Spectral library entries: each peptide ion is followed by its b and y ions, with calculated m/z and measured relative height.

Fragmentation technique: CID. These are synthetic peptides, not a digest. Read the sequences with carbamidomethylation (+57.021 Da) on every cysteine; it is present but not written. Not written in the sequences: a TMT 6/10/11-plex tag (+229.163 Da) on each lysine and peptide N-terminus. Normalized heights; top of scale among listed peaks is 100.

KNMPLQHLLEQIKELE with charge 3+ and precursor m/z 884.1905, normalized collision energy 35
1608.92: 2 = y11
1480.86: 7 = y10
1343.80: 16 = y9
1307.77: 4 = b7
1230.71: 48 = y8
1195.71: 4 = b14++
1170.71: 29 = b6
1131.19: 2 = b13++
1117.63: 37 = y7
1042.65: 12 = b5
1032.57: 2 = y15++
988.59: 25 = y6
952.56: 33 = b12++
929.56: 4 = b4
910.03: 2 = y13++
896.02: 43 = b11++
861.50: 17 = y12++
860.53: 28 = y5
832.51: 88 = b3
804.96: 8 = y11++
767.47: 69 = b9++
747.45: 35 = y4
740.93: 11 = y10++
710.93: 99 = b8++
701.47: 7 = b2
672.40: 4 = y9++
654.39: 100 = b7++
615.86: 2 = y8++
587.43: 11 = b1
585.86: 48 = b6++
559.32: 2 = y7++
521.83: 10 = b5++
416.76: 5 = b3++
351.24: 2 = b2++

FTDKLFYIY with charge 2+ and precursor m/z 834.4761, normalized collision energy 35
1373.79: 2 = b7
1291.71: 4 = y8
1210.72: 3 = b6
1190.67: 2 = y7
1075.64: 22 = y6
1063.66: 2 = b5
950.57: 1 = b4
743.94: 100 = b8++
687.40: 96 = b7++
605.87: 53 = b6++
605.30: 2 = y4
593.31: 31 = b3
532.33: 15 = b5++
478.29: 2 = b2
475.79: 6 = b4++
377.24: 3 = b1

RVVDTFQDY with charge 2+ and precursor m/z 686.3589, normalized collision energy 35
1190.64: 1 = b8
1075.61: 3 = b7
947.55: 5 = b6
800.48: 2 = b5
699.44: 17 = b4
673.28: 1 = y5
595.82: 100 = b8++
584.41: 3 = b3
538.31: 19 = b7++
474.28: 3 = b6++
425.17: 1 = y3
400.75: 2 = b5++
386.27: 2 = b1
350.22: 14 = b4++
297.11: 1 = y2

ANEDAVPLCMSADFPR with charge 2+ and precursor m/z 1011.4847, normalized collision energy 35
1847.85: 3 = b15
1750.80: 3 = b14
1721.76: 3 = y15
1607.72: 2 = y14
1603.73: 28 = b13
1478.68: 9 = y13
1363.65: 43 = y12
1330.63: 3 = b10
1292.61: 10 = y11
1199.59: 3 = b9
1193.54: 100 = y10
1096.49: 3 = y9
1039.56: 5 = b8
983.41: 14 = y8
926.48: 3 = b7
829.43: 90 = b6
823.38: 12 = y7
730.36: 60 = b5
692.34: 5 = y6
659.32: 83 = b4
605.30: 2 = y5
544.29: 12 = b3
534.27: 2 = y4
419.24: 40 = y3
415.25: 5 = b2
301.21: 3 = b1

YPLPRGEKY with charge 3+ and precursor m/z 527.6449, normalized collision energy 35
856.52: 4 = b5
725.40: 50 = y4
700.42: 4 = b4
668.38: 7 = y3
603.37: 67 = b3
594.85: 100 = y8++
546.32: 2 = y7++
539.34: 26 = y2
490.29: 13 = b2
489.78: 11 = y6++
457.28: 2 = b6++
441.26: 4 = y5++
428.77: 48 = b5++
393.23: 63 = b1
182.08: 7 = y1

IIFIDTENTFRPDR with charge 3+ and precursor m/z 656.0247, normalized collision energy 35
1175.65: 1 = b8
1061.61: 7 = b7
932.57: 3 = b6
905.46: 30 = y7
896.48: 100 = b13++
831.52: 63 = b5
812.41: 12 = y13++
791.42: 3 = y6
790.44: 14 = b11++
755.87: 9 = y12++
716.49: 10 = b4
682.33: 2 = y11++
625.79: 2 = y10++
603.41: 17 = b3
568.28: 96 = y9++
517.75: 1 = y8++
456.34: 11 = b2
453.23: 30 = y7++
396.21: 2 = y6++
387.20: 11 = y3
345.69: 2 = y5++
343.25: 10 = b1

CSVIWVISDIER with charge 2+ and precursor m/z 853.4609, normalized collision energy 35
1531.80: 18 = b11
1316.72: 36 = y11
1289.68: 55 = b9
1229.69: 18 = y10
1130.62: 55 = y9
1087.62: 36 = b7
1017.54: 64 = y8
974.53: 55 = b6
875.46: 45 = b5
831.46: 82 = y7
732.39: 36 = y6
689.39: 100 = b4
619.30: 18 = y5
576.30: 82 = b3
477.23: 36 = b2
417.25: 55 = y3
390.20: 18 = b1

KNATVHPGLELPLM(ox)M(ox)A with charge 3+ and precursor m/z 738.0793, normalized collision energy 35
1109.68: 7 = b6
1103.55: 6 = y10
988.57: 52 = b14++
972.62: 3 = b5
915.06: 49 = b13++
858.51: 5 = b12++
836.39: 1 = y7
809.99: 100 = b11++
753.45: 28 = b10++
720.86: 3 = y13++
707.35: 6 = y6
701.47: 2 = b2
688.92: 9 = b9++
670.34: 5 = y12++
632.38: 3 = b8++
594.26: 43 = y5
587.43: 2 = b1
555.35: 19 = b6++
497.21: 2 = y4
486.82: 5 = b5++
437.28: 2 = b4++
384.13: 7 = y3
237.09: 3 = y2

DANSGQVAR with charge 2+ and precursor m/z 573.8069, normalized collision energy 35
972.49: 51 = b8
901.46: 31 = b7
802.42: 100 = y8
731.38: 15 = y7
674.33: 12 = b5
617.34: 27 = y6
530.30: 73 = y5
473.28: 13 = y4
416.23: 19 = b2
366.19: 1 = y7++
345.22: 51 = y3
309.17: 5 = y6++
265.66: 2 = y5++
246.16: 8 = y2
237.15: 1 = y4++
175.12: 24 = y1